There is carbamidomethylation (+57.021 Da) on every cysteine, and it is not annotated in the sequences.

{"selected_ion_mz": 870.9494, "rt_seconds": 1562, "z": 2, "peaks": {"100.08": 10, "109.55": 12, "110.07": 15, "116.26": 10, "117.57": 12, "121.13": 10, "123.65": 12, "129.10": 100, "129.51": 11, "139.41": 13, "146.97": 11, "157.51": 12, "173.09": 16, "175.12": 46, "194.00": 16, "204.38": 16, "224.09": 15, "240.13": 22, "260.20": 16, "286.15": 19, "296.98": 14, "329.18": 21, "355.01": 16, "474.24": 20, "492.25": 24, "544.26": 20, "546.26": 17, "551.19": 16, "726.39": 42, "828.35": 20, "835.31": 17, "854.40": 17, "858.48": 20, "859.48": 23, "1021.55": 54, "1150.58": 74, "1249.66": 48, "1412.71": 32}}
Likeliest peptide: AEKYVEYALKNQER
Reliability: 0.99
Elemental formula: C77H121N21O25
Calculated monoisotopic mass: 1739.8842 Da
Error: -0.0 ppm
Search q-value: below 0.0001
Stretches of unproven order: A1-K3, A8-K10, N11-E13
Fragment ions:
a2 173.09
y1 175.12
y2-18 286.15
b3 329.18
b4-18 474.24
b4 492.25
y4 546.26
y7 858.48
y8 1021.55
y9 1150.58
y10 1249.66
y11 1412.71

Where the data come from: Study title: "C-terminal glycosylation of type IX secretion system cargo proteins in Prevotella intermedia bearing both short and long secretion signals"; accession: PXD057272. Sample source (organism): Prevotella intermedia ATCC 25611 = DSM 20706. Conditions of this sample: strain: ATCC 25611; medium: brain-heart infusion and tryptic soy broth with hemin, vitamin K and cysteine; time: 24 h growth. Peptides were generated by digestion with trypsin. Instrument | Orbitrap Fusion Lumos.